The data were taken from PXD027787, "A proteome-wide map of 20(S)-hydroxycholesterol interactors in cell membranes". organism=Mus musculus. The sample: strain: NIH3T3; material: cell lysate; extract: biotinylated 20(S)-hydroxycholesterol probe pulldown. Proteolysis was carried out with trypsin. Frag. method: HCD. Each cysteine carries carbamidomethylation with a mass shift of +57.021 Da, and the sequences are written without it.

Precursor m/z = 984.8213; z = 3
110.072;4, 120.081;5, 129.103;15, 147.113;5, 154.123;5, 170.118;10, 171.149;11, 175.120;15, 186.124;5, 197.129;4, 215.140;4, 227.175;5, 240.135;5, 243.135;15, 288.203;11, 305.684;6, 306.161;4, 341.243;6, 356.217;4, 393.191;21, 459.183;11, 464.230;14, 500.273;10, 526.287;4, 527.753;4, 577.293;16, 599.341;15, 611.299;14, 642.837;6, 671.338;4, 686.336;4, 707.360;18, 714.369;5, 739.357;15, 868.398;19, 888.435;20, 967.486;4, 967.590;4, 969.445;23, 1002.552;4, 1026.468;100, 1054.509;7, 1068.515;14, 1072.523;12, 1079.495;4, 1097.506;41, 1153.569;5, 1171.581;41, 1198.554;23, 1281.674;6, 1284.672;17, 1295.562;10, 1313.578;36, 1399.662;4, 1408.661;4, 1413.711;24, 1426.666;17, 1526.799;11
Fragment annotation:
* 175.120 = y1 +R
* 306.161 = y2 +M
* 393.191 = y3 +S
* 464.230 = y4 +A
* 611.299 = y5 +F
* 739.357 = y6 +Q
* 868.398 = y7 +E
* 969.445 = y8 +T
* 1026.468 = y9 +G
* 1097.506 = y10 +A
* 1198.554 = y11 +T
* 1313.578 = y12 +D
* 1426.666 = y13 +L
* 500.273 = b4
* 599.341 = b5 +V
* 714.369 = b6 +D
* 888.435 = b8 +SS
* 1072.523 = b10 +PS
* 1171.581 = b11 +V
* 1284.672 = b12 +L
* 642.837 = b12(2+)
* 1413.711 = b13 +E
* 707.360 = b13(2+)
* 1526.799 = b14 +I
* 1079.495 = y10-H2O
* 1295.562 = y12-H2O
* 1408.661 = y13-H2O
* 240.135 = b2-H2O
* 967.486 = b9-H2O
* 1054.509 = b10-H2O
* 527.753 = b10-H2O(2+)
* 1153.569 = b11-H2O
* 577.293 = b11-H2O(2+)
* 215.140 = internal EI-CO
* 227.175 = internal IL
* 243.135 = internal EI
* 356.217 = internal LEI
* 526.287 = internal PSVLE
* 120.081 = imm. F
Possible identities:
1. KEIEVDSSPSVLEILDTAGTEQFASMR (99%)
Modifications: none
Molecular formula: C126H206N32O47S
Theoretical neutral mass: 2951.4434 Da
Share of listed intensity explained: 83%
Cleavages seen: 21 of 26
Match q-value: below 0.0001
Stretches of unproven order: K1-E4, P9-S10